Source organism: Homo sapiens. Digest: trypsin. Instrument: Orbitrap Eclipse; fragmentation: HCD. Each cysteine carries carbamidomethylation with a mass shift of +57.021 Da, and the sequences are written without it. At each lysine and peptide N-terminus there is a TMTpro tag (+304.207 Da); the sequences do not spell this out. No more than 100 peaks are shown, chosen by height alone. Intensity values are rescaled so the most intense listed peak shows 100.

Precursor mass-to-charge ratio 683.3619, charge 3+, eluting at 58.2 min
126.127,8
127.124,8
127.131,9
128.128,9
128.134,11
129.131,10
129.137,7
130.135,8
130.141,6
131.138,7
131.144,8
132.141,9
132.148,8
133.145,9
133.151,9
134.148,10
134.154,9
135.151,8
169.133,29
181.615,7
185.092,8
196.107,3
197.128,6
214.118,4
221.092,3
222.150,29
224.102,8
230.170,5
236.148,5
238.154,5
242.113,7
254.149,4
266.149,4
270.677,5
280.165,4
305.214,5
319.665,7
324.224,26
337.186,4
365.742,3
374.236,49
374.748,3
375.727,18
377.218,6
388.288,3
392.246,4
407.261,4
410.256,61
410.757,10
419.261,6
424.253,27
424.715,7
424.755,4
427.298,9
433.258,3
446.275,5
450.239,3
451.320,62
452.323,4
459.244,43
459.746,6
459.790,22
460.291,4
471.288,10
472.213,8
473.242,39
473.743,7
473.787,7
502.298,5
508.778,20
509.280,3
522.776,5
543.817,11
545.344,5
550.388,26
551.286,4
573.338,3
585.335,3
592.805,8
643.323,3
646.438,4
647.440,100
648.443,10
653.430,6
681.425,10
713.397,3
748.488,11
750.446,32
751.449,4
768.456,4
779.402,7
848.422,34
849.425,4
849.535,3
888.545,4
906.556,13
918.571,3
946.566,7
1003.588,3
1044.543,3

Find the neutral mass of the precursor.
The calculation (m/z − 1.00728) × 3 returns 2047.064 Da.

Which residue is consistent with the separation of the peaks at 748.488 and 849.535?
The step is 101.047; threonine (T) has residue mass 101.048 and matches it.

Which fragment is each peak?
y1 at 451.320, y2 at 550.388, y3 at 647.440, y3(2+) at 324.224, y4 at 748.488, y4(2+) at 374.748, y5 at 849.535, y6 at 906.556, b1 at 472.213, b4 at 779.402, y4-H2O(2+) at 365.742, y6-H2O at 888.545, b2-H3PO4 at 471.288, b4-H3PO4 at 681.425, b5-H3PO4 at 848.422, b7-H3PO4 at 1044.543, int(PVG) at 254.149, cleaved tag at 305.214, reporter at 126.127, reporter at 127.124, reporter at 127.131, reporter at 128.128, reporter at 128.134, reporter at 129.131, reporter at 129.137, reporter at 130.135, reporter at 130.141, reporter at 131.138, reporter at 131.144, reporter at 132.141, reporter at 132.148, reporter at 133.145, reporter at 133.151, reporter at 134.148, reporter at 134.154, reporter at 135.151, y1 13C at 452.323, y3 13C at 648.443, b5-H3PO4 13C at 849.425

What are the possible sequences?
1. S(+79.97)PPLS(+79.97)PVGTTPVK (secure, 99%)

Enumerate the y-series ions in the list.
y1, y2, y3, y4, y5 and y6.